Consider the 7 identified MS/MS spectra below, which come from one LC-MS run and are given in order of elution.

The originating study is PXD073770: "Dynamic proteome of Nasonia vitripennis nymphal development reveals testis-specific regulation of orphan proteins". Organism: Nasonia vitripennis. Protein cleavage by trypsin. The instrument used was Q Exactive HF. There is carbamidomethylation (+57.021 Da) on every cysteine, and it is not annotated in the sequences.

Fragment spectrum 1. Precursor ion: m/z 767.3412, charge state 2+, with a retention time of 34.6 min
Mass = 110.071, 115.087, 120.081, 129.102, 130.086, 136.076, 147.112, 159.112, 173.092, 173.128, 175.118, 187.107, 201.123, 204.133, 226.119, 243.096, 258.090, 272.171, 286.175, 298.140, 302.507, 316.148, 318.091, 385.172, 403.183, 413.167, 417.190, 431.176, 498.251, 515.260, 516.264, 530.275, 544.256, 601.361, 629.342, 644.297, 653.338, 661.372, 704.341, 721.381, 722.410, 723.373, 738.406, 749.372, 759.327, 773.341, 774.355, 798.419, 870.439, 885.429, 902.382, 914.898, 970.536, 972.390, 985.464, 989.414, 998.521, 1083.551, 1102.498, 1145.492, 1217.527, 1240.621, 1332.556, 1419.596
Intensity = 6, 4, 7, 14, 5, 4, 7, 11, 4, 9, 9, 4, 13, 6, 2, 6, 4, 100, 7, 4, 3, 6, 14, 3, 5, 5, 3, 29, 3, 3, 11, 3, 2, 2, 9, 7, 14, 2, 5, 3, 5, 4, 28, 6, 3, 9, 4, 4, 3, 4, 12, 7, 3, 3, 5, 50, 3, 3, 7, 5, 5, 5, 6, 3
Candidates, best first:
1) LSDDISEEEQDPR isolated at M+1: 99%
Bonds covered: 10 of 12 | Precursor neutral mass: 1532.668 Da (M+1 peak) | Residues the ladder does not order: L1-S2, Q10-D11
Assignments: y1 at 175.118 | y2 at 272.171 | y4 at 515.260 | y5 at 644.297 | y6 at 773.341 | y7 at 902.382 | y8 at 989.414 | y9 at 1102.498 | y10 at 1217.527 | y11 at 1332.556 | b2 at 201.123 | b3 at 316.148 | b4 at 431.176 | b5 at 544.256 | y8-NH3 at 972.390 | b3-H2O at 298.140 | b4-H2O at 413.167 | a2 at 173.128 | a4 at 403.183 | a5 at 516.264 | SDD internal at 318.091

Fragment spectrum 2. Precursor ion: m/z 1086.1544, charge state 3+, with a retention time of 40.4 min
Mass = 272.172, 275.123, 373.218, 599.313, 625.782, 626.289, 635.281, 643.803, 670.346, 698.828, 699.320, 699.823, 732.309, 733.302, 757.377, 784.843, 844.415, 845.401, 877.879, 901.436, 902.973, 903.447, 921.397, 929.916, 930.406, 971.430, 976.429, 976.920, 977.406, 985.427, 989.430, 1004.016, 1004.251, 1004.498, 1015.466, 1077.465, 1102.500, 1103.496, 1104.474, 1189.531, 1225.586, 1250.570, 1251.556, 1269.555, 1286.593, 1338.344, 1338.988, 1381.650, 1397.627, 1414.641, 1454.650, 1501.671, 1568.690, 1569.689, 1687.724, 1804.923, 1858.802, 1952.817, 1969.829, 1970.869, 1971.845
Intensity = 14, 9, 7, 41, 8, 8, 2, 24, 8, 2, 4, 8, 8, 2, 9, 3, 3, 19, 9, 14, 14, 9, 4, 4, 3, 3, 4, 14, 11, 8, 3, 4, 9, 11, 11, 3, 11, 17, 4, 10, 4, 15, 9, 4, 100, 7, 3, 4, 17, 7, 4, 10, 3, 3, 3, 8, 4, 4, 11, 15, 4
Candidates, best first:
1) HHNQSQLGSNFFGNGESQPSSNGSSAPETPR isolated at M+1: 99%
Bonds covered: 22 of 30 | Precursor neutral mass: 3255.441 Da (M+1 peak) | Residues the ladder does not order: N3-Q6, G8-S9, G15-E16, P27-E28, P30-R31
Assignments: y2 at 272.172 | y3 at 373.218 | y5 at 599.313 | y6 at 670.346 | y7 at 757.377 | y8 at 844.415 | y9 at 901.436 | y10 at 1015.466 | y11 at 1102.500 | y12 at 1189.531 | y13 at 1286.593 | y13++ at 643.803 | y14 at 1414.641 | y15 at 1501.671 | y17 at 1687.724 | y19 at 1858.802 | y19++ at 929.916 | b2 at 275.123 | b6 at 732.309 | b7 at 845.401 | b9 at 989.430 | b10 at 1103.496 | b11 at 1250.570 | b11++ at 625.782 | b12 at 1397.627 | b12++ at 699.320 | b13 at 1454.650 | b14 at 1568.690 | b14++ at 784.843 | b16++ at 877.879 | b17++ at 921.397 | b18 at 1969.829 | b18++ at 985.427 | b20++ at 1077.465 | y13-NH3 at 1269.555 | y13-NH3++ at 635.281 | y14-H2O++ at 698.828 | b9-H2O at 971.430 | b18-NH3 at 1952.817 | b18-H2O++ at 976.429 | b18-NH3++ at 976.920 | b11++ isotope at 626.289 | b12++ isotope at 699.823 | b14 isotope at 1569.689

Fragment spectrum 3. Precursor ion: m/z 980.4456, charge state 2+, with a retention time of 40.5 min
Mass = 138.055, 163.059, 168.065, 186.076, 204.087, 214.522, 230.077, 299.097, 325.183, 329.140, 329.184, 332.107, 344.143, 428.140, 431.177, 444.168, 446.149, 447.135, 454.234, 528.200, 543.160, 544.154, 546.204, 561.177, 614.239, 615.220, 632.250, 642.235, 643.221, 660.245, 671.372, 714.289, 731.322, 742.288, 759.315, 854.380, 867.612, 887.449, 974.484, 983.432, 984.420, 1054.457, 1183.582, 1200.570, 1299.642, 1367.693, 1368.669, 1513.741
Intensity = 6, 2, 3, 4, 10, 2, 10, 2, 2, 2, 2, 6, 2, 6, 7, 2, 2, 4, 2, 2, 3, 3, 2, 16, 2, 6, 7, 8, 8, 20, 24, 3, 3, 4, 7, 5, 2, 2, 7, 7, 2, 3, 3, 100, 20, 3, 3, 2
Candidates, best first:
1) NDSEDVVPESSEPQVEAK isolated at M+1: 90%
Bonds covered: 8 of 17 | Precursor neutral mass: 1958.877 Da (M+1 peak) | Residues the ladder does not order: N1-D2, S3-E4, P8-E9, S11-E12, P13-K18
Assignments: y6 at 671.372 | y8 at 887.449 | y9 at 974.484 | y11 at 1200.570 | y12 at 1299.642 | y14 at 1513.741 | b2 at 230.077 | b4 at 446.149 | b5 at 561.177 | b6 at 660.245 | b7 at 759.315 | y3-H2O at 329.184 | b3-H2O at 299.097 | b4-H2O at 428.140 | b5-H2O at 543.160 | b5-NH3 at 544.154 | b6-H2O at 642.235 | b6-NH3 at 643.221 | b7-NH3 at 742.288 | a6 at 632.250 | a7 at 731.322 | DSE internal at 332.107 | EDV internal at 344.143 | SEDV internal at 431.177 | DSED internal at 447.135

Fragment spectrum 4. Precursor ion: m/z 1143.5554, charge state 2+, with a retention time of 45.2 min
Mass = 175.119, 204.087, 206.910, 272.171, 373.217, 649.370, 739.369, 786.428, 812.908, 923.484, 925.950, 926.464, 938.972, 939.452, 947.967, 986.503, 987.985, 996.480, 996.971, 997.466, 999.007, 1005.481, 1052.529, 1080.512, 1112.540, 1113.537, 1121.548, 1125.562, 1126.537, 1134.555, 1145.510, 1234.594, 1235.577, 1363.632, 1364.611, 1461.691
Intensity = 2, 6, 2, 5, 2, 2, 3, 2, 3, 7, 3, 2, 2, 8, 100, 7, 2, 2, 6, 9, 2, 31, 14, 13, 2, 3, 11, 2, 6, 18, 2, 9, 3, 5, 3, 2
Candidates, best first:
1) YLN(+0.98)GVNFPGRDEHHYITPR: 95%
Bonds covered: 11 of 18 | Precursor neutral mass: 2285.096 Da | Residues the ladder does not order: Y1-L2, G4-N6, P8-D11, Y15-I16
Assignments: y1 at 175.119 | y2 at 272.171 | y3 at 373.217 | y5 at 649.370 | y6 at 786.428 | y7 at 923.484 | y8 at 1052.529 | y12++ at 739.369 | y13++ at 812.908 | y16++ at 947.967 | y17++ at 1005.481 | b11 at 1234.594 | b12 at 1363.632 | y16-H2O++ at 938.972 | y16-NH3++ at 939.452 | y17-H2O++ at 996.480 | y17-NH3++ at 996.971 | p-H2O++ at 1134.555 | y17-NH3++ isotope at 997.466

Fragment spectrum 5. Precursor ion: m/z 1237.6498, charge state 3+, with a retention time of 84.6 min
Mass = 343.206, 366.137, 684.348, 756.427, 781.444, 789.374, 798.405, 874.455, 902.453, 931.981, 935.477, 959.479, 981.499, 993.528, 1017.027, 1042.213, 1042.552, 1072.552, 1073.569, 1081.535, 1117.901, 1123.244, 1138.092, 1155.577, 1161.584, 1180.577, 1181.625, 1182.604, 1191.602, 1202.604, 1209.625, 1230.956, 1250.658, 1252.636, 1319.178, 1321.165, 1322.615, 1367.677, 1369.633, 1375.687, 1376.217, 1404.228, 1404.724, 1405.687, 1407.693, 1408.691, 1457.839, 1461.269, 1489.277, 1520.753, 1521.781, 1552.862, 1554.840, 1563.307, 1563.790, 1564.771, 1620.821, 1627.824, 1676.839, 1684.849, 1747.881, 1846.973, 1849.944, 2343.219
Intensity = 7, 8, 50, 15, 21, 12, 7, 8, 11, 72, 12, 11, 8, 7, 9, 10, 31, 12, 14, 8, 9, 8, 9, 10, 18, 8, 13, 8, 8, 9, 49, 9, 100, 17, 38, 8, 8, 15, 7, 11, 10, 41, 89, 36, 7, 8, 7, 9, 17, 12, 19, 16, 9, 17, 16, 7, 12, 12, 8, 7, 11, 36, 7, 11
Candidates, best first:
1) LLDQDFGIGLHPEQLAVPGILDQYYSPMVRPAR isolated at M+2: 90%
Bonds covered: 15 of 32 | Precursor neutral mass: 3709.928 Da (M+2 peak) | Residues the ladder does not order: Q4-F6, P12-Q14, P18-I20, L21-D22, Q23-R30, P31-R33
Assignments: y3 at 343.206 | y11 at 1367.677 | y11++ at 684.348 | y13++ at 798.405 | y16++ at 931.981 | y17++ at 981.499 | y18++ at 1017.027 | y19++ at 1073.569 | y22++ at 1250.658 | y23++ at 1319.178 | y25++ at 1404.228 | y27++ at 1489.277 | y30+++ at 1123.244 | y31+++ at 1161.584 | b7 at 789.374 | b8 at 902.453 | b9 at 959.479 | b10 at 1072.552 | b11 at 1209.625 | b14 at 1563.790 | b15 at 1676.839 | b16 at 1747.881 | b16++ at 874.455 | b17 at 1846.973 | b11-H2O at 1191.602 | a11 at 1181.625 | p-H2O+++ at 1230.956 | y25++ isotope at 1404.724

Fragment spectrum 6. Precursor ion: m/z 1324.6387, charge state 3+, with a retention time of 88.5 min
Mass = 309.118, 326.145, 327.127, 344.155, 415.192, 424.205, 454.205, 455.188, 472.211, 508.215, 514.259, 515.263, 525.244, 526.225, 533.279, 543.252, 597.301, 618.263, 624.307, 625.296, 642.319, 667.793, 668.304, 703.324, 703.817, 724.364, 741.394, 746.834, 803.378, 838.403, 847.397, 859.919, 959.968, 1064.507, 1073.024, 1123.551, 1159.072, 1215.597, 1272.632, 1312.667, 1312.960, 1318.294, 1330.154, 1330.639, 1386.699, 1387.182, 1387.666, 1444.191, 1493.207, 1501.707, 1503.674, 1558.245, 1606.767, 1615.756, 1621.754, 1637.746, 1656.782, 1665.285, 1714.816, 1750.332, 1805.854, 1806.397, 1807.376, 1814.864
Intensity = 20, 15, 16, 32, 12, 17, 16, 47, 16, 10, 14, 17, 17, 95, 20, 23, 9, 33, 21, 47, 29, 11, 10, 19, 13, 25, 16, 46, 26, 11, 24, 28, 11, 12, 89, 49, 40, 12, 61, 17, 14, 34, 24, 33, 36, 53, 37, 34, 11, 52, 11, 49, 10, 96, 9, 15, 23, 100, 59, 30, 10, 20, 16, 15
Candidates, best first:
1) QSQQAVVDIDDLDNLATPESILLSAVSGEDAQDRSDR isolated at M+1: 99%
Bonds covered: 24 of 36 | Precursor neutral mass: 3970.894 Da (M+1 peak) | Residues the ladder does not order: Q1-Q3, P18-E19, S20-I21, S27-D30, A31-D33, R34-R37
Assignments: y4 at 533.279 | y7 at 847.397 | y7++ at 424.205 | y11++ at 618.263 | y12++ at 667.793 | y13++ at 703.324 | y14++ at 746.834 | y15++ at 803.378 | y16++ at 859.919 | y18++ at 959.968 | y20++ at 1073.024 | y21++ at 1123.551 | y22++ at 1159.072 | y23++ at 1215.597 | y24++ at 1272.632 | y25++ at 1330.154 | y26++ at 1386.699 | y27++ at 1444.191 | y28++ at 1501.707 | y29++ at 1558.245 | y30++ at 1615.756 | y31++ at 1665.285 | y32++ at 1714.816 | y33++ at 1750.332 | b3 at 344.155 | b4 at 472.211 | b5 at 543.252 | b6 at 642.319 | b7 at 741.394 | y4-H2O at 515.263 | y7-H2O++ at 415.192 | y17-NH3 at 1814.864 | y20-NH3++ at 1064.507 | y28-NH3++ at 1493.207 | y30-H2O++ at 1606.767 | y31-NH3++ at 1656.782 | y34-NH3++ at 1805.854 | b3-H2O at 326.145 | b3-NH3 at 327.127 | b4-H2O at 454.205 | b4-NH3 at 455.188 | b5-H2O at 525.244 | b5-NH3 at 526.225 | b6-H2O at 624.307 | b6-NH3 at 625.296 | b7-NH3 at 724.364 | b8-H2O at 838.403 | b15-NH3 at 1637.746 | p-H2O+++ at 1318.294

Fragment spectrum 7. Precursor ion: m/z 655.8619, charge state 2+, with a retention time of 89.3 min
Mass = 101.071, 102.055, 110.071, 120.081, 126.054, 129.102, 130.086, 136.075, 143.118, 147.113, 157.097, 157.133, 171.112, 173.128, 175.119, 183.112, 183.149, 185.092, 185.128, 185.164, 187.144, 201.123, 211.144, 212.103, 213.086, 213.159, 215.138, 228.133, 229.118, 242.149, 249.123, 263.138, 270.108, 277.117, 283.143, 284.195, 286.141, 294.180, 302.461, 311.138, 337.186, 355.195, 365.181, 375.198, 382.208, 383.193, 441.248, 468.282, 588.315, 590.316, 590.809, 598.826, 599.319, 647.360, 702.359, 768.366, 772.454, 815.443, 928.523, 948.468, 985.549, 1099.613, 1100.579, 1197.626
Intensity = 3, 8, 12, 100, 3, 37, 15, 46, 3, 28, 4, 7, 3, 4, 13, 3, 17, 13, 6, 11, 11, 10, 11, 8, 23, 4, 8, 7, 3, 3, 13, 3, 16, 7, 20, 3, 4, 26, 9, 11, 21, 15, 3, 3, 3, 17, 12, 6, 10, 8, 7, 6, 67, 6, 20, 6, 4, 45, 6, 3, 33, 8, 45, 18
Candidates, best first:
1) IPN(+0.98)GILNFFFK: 99%
Bonds covered: 10 of 10 | Precursor neutral mass: 1309.709 Da | Residues the ladder does not order: none
Assignments: y1 at 147.113 | y2 at 294.180 | y3 at 441.248 | y4 at 588.315 | y5 at 702.359 | y6 at 815.443 | y7 at 928.523 | y8 at 985.549 | y9 at 1100.579 | y10 at 1197.626 | y10++ at 599.319 | b2 at 211.144 | b4 at 383.193 | y1-H2O at 129.102 | y1-NH3 at 130.086 | y10-NH3++ at 590.809 | b4-H2O at 365.181 | a2 at 183.149 | a4 at 355.195 | GI-CO internal at 143.118 | GI internal at 171.112 | PN(+0.98)-CO internal at 185.092 | PN(+0.98) internal at 213.086 | LN internal at 228.133 | PN(+0.98)G internal at 270.108 | GIL internal at 284.195 | N(+0.98)GI internal at 286.141 | immonium F at 120.081